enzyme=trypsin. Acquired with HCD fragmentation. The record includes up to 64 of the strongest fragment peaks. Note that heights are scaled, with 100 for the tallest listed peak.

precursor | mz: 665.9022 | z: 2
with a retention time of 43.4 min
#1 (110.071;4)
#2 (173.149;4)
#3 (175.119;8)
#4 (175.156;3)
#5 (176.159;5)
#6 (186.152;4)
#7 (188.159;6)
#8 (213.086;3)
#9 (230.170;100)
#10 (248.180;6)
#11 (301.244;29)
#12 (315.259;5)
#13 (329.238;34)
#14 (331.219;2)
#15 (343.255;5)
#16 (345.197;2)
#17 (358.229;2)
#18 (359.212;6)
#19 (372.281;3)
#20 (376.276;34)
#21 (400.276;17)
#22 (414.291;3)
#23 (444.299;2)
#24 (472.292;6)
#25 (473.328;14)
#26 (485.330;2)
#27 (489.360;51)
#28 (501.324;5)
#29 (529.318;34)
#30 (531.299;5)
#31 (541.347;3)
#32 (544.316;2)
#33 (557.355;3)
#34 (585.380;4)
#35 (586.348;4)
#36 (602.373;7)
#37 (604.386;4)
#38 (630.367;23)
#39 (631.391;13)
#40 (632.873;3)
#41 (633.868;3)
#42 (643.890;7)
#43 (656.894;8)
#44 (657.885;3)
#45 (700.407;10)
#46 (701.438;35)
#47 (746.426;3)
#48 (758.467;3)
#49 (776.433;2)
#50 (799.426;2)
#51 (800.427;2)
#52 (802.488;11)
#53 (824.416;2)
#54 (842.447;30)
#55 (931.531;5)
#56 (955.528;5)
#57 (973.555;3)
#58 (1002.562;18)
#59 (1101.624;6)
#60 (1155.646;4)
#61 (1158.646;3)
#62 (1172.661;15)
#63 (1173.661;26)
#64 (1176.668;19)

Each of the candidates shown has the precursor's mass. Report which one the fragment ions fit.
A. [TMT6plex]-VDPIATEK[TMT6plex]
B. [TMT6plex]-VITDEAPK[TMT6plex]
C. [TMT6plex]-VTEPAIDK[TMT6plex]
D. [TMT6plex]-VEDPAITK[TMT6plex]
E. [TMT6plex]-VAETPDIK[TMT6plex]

Option: E; peptide: [TMT6plex]-VAETPDIK[TMT6plex]. Matched ions (b and y): 4 for A, 5 for B, 5 for C, 4 for D and 13 for E.

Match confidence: high
Explained peaks: 213.086 is int. PD, 230.170 is whole tag, 301.244 is a_1, 329.238 is b_1, 372.281 is a_2, 376.276 is y_1, 400.276 is b_2, 489.360 is y_2, 501.324 is a_3, 529.318 is b_3, 602.373 is a_4, 604.386 is y_3, 630.367 is b_4, 656.894 is prec-H2O++, 701.438 is y_4, 802.488 is y_5, 842.447 is b_6, 931.531 is y_6, 955.528 is b_7, 1002.562 is y_7